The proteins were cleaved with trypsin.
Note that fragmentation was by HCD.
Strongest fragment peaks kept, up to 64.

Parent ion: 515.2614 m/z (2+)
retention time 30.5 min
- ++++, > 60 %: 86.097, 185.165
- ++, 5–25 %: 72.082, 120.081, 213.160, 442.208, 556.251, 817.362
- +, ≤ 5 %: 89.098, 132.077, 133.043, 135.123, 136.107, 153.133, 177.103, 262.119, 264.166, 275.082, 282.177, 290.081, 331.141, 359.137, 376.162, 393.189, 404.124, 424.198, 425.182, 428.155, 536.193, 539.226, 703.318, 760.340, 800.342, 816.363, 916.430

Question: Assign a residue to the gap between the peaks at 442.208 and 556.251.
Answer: Observed difference: 114.043. Matching residue: asparagine (N). Residue mass: 114.043.

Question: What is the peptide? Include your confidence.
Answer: IVGGFNC(+57.02)EK(+6.02)
ID confidence: 99%

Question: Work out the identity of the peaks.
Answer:
ion	m/z
imm. V	72.082
imm. L/I	86.097
imm. F	120.081
imm. C(cam)	133.043
y1-H2O	135.123
y1-NH3	136.107
y1	153.133
a2	185.165
b2	213.160
int(FN)	262.119
y2-H2O	264.166
int(NC(+57.02))	275.082
y2	282.177
int(C(+57.02)E)	290.081
int(GGFN)	376.162
int(NC(+57.02)E)	404.124
y3-H2O	424.198
y3-NH3	425.182
y3	442.208
y4-NH3	539.226
y4	556.251
y5	703.318
y6	760.340
y7-NH3	800.342
y7	817.362
y8	916.430

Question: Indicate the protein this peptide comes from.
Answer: Kallikrein-1 (Klk1, P15947), residues 25 to 33; it is shared, with other genes numbering 3.

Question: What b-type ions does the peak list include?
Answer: b2.